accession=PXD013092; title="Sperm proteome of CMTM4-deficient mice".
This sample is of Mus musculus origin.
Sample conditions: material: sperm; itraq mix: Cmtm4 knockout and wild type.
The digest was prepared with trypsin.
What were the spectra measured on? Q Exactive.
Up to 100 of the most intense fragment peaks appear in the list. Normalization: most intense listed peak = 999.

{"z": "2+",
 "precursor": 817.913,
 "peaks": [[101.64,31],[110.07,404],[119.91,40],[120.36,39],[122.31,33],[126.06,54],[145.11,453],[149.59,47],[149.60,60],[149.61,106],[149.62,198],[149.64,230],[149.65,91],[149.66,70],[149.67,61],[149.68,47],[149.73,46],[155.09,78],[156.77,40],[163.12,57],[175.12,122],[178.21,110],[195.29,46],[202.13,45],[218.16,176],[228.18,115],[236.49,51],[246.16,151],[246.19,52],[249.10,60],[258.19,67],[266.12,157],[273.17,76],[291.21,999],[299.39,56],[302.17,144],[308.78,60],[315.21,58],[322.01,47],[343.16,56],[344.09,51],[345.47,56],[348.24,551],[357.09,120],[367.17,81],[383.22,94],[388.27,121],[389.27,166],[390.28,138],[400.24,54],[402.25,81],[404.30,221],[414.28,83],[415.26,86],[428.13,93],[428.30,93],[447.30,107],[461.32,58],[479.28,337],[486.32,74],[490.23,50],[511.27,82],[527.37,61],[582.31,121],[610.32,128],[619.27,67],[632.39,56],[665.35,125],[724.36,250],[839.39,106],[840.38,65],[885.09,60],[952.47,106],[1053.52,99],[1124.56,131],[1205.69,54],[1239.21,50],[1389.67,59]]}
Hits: {"[iTRAQ4plex]-THQATLDNMMGK[iTRAQ4plex]": "confident, 99%"}
Calculated monoisotopic mass: 1633.8160 Da
Bonds covered: 11 of 11
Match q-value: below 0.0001
From protein: Uncharacterized protein C6orf163 homolog (Gm136, Q3V037)
Location: 242-253
Organism: Mus musculus
Precursor neutral mass: 1633.811 Da
Explained peaks: immonium H (110.07); whole tag (145.11); a1 (218.16); b1 (246.16); HQ internal (266.12); y1 (291.21); LDN internal (343.16); y2 (348.24); b2 (383.22); y3 (479.28); b3 (511.27); b4 (582.31); y4 (610.32); b5-H2O (665.35); y5 (724.36); y6 (839.39); y7 (952.47); y8 (1053.52); y9 (1124.56); y11 (1389.67)